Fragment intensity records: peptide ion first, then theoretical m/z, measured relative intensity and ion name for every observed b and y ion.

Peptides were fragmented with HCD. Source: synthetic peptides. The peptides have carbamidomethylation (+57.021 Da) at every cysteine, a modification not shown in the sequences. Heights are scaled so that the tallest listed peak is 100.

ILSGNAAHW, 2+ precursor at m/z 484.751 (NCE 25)
205.097,3% (y1);
227.175,25% (b2);
314.207,2% (b3);
342.156,9% (y2);
371.667,1% (y7(2+));
413.193,3% (y3);
428.209,3% (y8(2+));
484.230,2% (y4);
598.273,2% (y5);
655.295,8% (y6);
742.327,100% (y7);
855.411,16% (y8)

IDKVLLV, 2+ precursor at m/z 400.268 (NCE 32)
118.086,32% (y1);
229.118,40% (b2);
231.170,14% (y2);
357.213,28% (b3);
456.282,100% (b4);
569.366,63% (b5);
571.418,23% (y5);
682.450,7% (b6);
686.445,18% (y6)

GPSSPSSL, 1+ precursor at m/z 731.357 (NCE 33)
219.134,8% (y2);
242.114,8% (b3);
306.166,7% (y3);
329.146,11% (b4);
403.219,100% (y4);
426.198,5% (b5);
490.251,5% (y5);
513.230,5% (b6);
600.262,4% (b7)

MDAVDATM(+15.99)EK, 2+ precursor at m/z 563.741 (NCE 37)
147.113,6% (y1);
247.075,100% (b2);
276.155,9% (y2);
318.112,59% (b3);
405.189,1% (y7(2+));
423.191,15% (y3);
524.238,14% (y4);
595.276,18% (y5);
710.303,37% (y6);
809.371,10% (y7);
880.408,10% (y8);
995.435,7% (y9)

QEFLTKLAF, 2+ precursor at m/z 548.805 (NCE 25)
166.086,77% (y1);
237.123,38% (y2);
258.108,42% (b2);
346.721,4% (y6(2+));
350.207,6% (y3);
405.177,15% (b3);
420.255,19% (y7(2+));
430.747,3% (b7(2+));
466.266,17% (b8(2+));
478.302,36% (y4);
518.261,5% (b4);
579.350,100% (y5);
619.309,4% (b5);
692.434,44% (y6);
747.404,4% (b6);
839.503,62% (y7);
860.488,10% (b7);
931.525,13% (b8);
968.545,6% (y8)

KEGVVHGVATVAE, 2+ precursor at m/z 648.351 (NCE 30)
148.060,51% (y1);
219.098,84% (y2);
258.145,6% (b2);
318.166,13% (y3);
325.685,3% (b6(2+));
354.195,13% (b7(2+));
403.730,23% (b8(2+));
414.235,6% (b4);
419.214,4% (y4);
439.248,42% (b9(2+));
489.772,100% (b10(2+));
513.303,16% (b5);
539.306,62% (b11(2+));
574.825,75% (b12(2+));
650.362,28% (b6);
707.383,10% (b7);
783.400,9% (y8);
806.452,26% (b8);
877.489,22% (b9);
882.468,3% (y9);
978.537,33% (b10);
1038.558,6% (y11);
1077.605,33% (b11);
1148.642,10% (b12);
1167.600,4% (y12)

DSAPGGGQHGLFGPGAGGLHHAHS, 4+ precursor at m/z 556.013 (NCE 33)
106.050,21% (y1);
203.066,34% (b2);
243.109,19% (y2);
274.103,6% (b3);
294.635,13% (y5(2+));
314.146,9% (y3);
347.506,7% (y11(3+));
379.688,3% (y7(2+));
408.199,10% (y8(2+));
443.718,6% (y9(2+));
451.205,19% (y4);
472.228,6% (y10(2+));
520.755,44% (y11(2+));
549.265,40% (y12(2+));
588.264,18% (y5);
591.270,9% (b13(2+));
598.624,13% (y19(3+));
617.631,43% (y20(3+));
622.800,28% (y13(2+));
649.982,100% (y21(3+));
673.661,7% (y22(3+));
679.342,11% (y14(2+));
701.348,7% (y6);
707.852,14% (y15(2+));
758.369,9% (y7);
776.382,13% (y16(2+));
815.391,27% (y8);
840.411,4% (y17(2+));
886.428,6% (y9);
897.433,6% (y19(2+));
925.943,9% (y20(2+));
943.449,16% (y10);
1040.502,9% (y11);
1097.524,9% (y12)

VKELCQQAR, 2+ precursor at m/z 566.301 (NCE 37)
175.119,12% (y1);
228.171,12% (b2);
246.156,5% (y2);
331.656,2% (y5(2+));
357.213,12% (b3);
374.215,5% (y3);
502.273,10% (y4);
516.766,32% (y8(2+));
662.304,38% (y5);
775.388,51% (y6);
904.431,100% (y7);
1032.526,6% (y8)

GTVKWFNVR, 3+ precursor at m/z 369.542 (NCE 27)
159.076,16% (b2);
175.119,17% (y1);
274.187,19% (y2);
386.240,2% (b4);
388.230,41% (y3);
417.219,5% (b7(2+));
425.240,38% (y6(2+));
474.774,16% (y7(2+));
525.298,1% (y8(2+));
535.299,37% (y4);
572.319,5% (b5);
719.388,2% (b6);
721.378,100% (y5);
849.473,6% (y6)

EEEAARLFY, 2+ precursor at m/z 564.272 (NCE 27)
182.081,100% (y1);
259.092,35% (b2);
329.150,44% (y2);
343.659,1% (b6(2+));
370.708,2% (y6(2+));
388.135,9% (b3);
400.201,5% (b7(2+));
435.229,3% (y7(2+));
442.234,4% (y3);
459.172,2% (b4);
473.735,4% (b8(2+));
499.751,1% (y8(2+));
598.335,41% (y4);
669.372,73% (y5);
686.310,8% (b6);
740.409,78% (y6);
799.394,22% (b7);
869.452,83% (y7);
946.463,21% (b8);
998.494,3% (y8)

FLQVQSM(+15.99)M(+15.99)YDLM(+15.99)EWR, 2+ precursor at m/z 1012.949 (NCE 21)
175.119,41% (y1);
261.160,11% (b2);
361.198,38% (y2);
389.218,100% (b3);
488.287,66% (b4);
490.241,43% (y3);
616.345,62% (b5);
637.276,47% (y4);
703.377,20% (b6);
705.280,4% (y10(2+));
750.360,27% (y5);
769.310,14% (y11(2+));
818.844,45% (y12(2+));
850.413,15% (b7);
865.387,44% (y6);
882.873,93% (y13(2+));
939.415,7% (y14(2+));
997.448,18% (b8);
1028.451,27% (y7);
1160.511,22% (b9);
1175.486,28% (y8);
1275.538,15% (b10);
1322.521,22% (y9);
1388.622,17% (b11);
1409.553,68% (y10);
1535.658,10% (b12);
1537.612,41% (y11);
1636.680,17% (y12);
1664.700,7% (b13);
1850.780,2% (b14)